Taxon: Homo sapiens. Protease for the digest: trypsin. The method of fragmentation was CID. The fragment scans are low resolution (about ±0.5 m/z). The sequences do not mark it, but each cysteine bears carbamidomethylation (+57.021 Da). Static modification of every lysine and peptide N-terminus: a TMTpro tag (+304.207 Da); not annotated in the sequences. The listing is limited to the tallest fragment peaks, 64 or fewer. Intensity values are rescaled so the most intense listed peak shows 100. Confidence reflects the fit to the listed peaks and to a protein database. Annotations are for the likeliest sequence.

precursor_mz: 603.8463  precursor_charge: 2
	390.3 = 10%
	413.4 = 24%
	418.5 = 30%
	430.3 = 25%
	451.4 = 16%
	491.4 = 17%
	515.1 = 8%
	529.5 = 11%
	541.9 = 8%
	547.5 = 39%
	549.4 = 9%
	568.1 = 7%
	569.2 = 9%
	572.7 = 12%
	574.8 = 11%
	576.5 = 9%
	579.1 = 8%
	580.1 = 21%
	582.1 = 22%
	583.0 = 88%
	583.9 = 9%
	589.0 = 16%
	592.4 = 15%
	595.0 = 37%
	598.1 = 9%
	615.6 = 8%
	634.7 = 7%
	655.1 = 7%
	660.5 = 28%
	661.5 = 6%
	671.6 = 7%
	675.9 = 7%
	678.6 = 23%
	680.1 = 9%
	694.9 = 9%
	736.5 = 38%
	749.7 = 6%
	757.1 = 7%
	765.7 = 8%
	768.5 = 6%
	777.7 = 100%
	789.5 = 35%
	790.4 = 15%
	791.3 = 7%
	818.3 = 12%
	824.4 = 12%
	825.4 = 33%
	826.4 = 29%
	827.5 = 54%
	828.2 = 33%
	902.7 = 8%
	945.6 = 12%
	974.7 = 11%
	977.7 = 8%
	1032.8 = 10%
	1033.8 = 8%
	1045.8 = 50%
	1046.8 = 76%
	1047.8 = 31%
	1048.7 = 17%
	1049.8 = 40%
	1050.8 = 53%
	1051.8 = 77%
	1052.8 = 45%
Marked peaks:
y4 430.3
y7 789.5
b1 418.5
b2 547.5
b3 678.6
b4 777.7
b6 945.6
b7 1032.8
y4-NH3 413.4
a1 390.3
b2-H2O or y5 529.5
y6 or b3-H2O 660.5
precursor-H2O^2+ 595.0
y7 isotope 790.4
b7 isotope 1033.8
First choice: LEMVPASR
Est. probability: 99%
Lower-ranked matches: none close
Elemental formula: C46[13C]7H92N12[15N]2O15S
Precursor mass error: +1.5 ppm
Bond coverage: 6 of 7
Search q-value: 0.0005
Measured neutral mass: 1205.678 Da
Order taken from the database: P5-A6